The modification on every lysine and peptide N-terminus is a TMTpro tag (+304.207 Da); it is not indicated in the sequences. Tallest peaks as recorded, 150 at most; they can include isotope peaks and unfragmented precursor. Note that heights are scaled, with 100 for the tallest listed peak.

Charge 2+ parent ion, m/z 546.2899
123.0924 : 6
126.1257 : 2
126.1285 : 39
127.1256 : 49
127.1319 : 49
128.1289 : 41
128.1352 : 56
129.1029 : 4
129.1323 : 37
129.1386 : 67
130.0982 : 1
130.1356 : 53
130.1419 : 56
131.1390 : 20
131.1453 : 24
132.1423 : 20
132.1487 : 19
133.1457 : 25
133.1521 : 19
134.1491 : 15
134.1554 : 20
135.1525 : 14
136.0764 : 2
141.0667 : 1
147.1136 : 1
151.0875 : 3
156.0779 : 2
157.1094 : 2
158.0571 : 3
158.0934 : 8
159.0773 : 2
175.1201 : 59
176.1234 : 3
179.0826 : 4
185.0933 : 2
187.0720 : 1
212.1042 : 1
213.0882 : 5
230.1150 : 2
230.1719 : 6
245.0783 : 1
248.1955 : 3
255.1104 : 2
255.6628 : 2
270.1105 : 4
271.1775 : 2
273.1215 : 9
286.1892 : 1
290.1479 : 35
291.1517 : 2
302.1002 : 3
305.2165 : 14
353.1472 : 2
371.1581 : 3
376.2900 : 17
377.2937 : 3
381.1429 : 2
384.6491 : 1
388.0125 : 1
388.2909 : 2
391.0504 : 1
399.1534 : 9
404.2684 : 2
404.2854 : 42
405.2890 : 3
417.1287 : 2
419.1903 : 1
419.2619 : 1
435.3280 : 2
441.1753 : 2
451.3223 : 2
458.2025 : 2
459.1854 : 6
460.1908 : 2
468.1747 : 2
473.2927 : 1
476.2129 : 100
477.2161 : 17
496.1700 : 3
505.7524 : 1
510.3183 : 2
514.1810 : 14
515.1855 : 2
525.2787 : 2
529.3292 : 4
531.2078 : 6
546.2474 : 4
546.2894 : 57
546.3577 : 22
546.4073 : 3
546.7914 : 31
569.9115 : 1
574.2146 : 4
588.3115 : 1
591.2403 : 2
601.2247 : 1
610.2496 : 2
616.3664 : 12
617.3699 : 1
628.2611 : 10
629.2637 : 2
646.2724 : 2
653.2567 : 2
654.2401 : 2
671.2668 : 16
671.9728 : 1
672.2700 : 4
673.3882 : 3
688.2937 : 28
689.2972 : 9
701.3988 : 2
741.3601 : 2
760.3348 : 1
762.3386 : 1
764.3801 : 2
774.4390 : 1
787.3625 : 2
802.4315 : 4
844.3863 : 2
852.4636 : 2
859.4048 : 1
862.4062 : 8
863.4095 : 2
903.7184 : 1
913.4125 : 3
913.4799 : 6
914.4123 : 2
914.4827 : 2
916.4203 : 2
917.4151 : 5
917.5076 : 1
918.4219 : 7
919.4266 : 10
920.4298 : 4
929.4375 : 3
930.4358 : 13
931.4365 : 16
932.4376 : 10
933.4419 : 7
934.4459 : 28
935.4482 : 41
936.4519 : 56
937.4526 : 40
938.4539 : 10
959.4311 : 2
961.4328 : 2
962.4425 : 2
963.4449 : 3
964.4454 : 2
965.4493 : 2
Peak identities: tag reporter = 126.13, tag reporter = 126.13, tag reporter = 127.13, tag reporter = 127.13, tag reporter = 128.13, tag reporter = 128.14, tag reporter = 129.13, tag reporter = 129.14, tag reporter = 130.14, tag reporter = 130.14, tag reporter = 131.14, tag reporter = 131.15, tag reporter = 132.14, tag reporter = 132.15, tag reporter = 133.15, tag reporter = 133.15, tag reporter = 134.15, tag reporter = 134.16, tag reporter = 135.15, y1-H2O+ = 157.11, y1-NH3+ = 158.09, int GE-CO = 159.08, y1+ = 175.12, y1+ M+1 = 176.12, int PD-CO = 185.09, int GE = 187.07, int PD = 213.09, int ED = 245.08, int PDG = 270.11, y2-NH3+ = 273.12, y2+ = 290.15, y2+ M+1 = 291.15, int DGE = 302.10, cleaved tag = 305.22, a1+ = 376.29, a1+ M+1 = 377.29, int PDGE = 399.15, b1+ = 404.29, b1+ M+1 = 405.29, int DGED = 417.13, y3+ = 419.19, y4-H2O+ = 458.20, y4-NH3+ = 459.19, y4-NH3+ M+1 = 460.19, y4+ = 476.21, y4+ M+1 = 477.22, int PDGED = 514.18, int PDGED M+1 = 515.19, precursor++ = 546.29, precursor++ M+1 = 546.79, y5-NH3+ = 574.21, y5+ = 591.24, b3+ = 616.37, b3+ M+1 = 617.37, y6-NH3+ = 671.27, y6-NH3+ M+1 = 672.27, b4+ = 673.39, y6+ = 688.29, y6+ M+1 = 689.30, a5+ = 774.44, b5+ = 802.43
Match: VPDGEDR 0.99
Molecular formula: C39[13C]7H75N11[15N]2O17; Cleavages seen: 6 of 6; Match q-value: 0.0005; Protein: Reticulon-3 (Rtn3, Q9ES97); Neutral mass: 1090.565 Da; Residues whose order the peaks leave open: none

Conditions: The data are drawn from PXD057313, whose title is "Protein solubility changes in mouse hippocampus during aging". Origin (species): Mus musculus. Sample conditions: run type: fraction series; material: hippocampus; fraction: 15. Protease used: trypsin. Spectra were recorded on Orbitrap Exploris 480 using HCD fragmentation.